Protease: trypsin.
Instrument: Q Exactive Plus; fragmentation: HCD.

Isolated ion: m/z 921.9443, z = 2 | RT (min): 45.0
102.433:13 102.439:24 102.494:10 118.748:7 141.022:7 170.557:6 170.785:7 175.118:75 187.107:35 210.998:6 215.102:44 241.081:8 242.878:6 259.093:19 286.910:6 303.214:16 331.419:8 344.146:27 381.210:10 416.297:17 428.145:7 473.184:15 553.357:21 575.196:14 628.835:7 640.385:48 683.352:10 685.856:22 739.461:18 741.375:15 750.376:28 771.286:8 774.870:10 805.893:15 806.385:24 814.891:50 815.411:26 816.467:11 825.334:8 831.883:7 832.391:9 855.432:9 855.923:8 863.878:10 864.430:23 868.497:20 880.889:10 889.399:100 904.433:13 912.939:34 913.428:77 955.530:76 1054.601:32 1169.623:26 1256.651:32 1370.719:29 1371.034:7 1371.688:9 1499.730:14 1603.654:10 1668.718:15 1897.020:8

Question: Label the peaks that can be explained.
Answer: {"y1+": 175.12, "y2+": 303.21, "y3+": 416.30, "y4+": 553.36, "y5+": 640.39, "y6+": 739.46, "y7+": 868.50, "y8+": 955.53, "y9+": 1054.60, "y10+": 1169.62, "y11+": 1256.65, "y11++": 628.84, "y12+": 1370.72, "y12++": 685.86, "y13+": 1499.73, "y13++": 750.38, "y14++": 814.89, "y15++": 864.43, "b2+": 215.10, "b3+": 344.15, "b4+": 473.18, "y13-H2O++": 741.38, "y14-H2O++": 805.89, "y14-NH3++": 806.39, "y15-H2O++": 855.43, "y15-NH3++": 855.92, "b7-H2O+": 771.29, "a2+": 187.11, "p-H2O++": 912.94, "p-NH3++": 913.43, "int EE-H2O": 241.08, "int EE": 259.09}

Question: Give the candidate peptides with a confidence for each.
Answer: DVEENSDVSEVSHLKR
Probability: 0.99

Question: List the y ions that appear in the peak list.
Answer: y1, y2, y3, y4, y5, y6, y7, y8, y9, y10, y11, y12, y13, y14 and y15.

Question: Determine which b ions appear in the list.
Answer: b2, b3 and b4.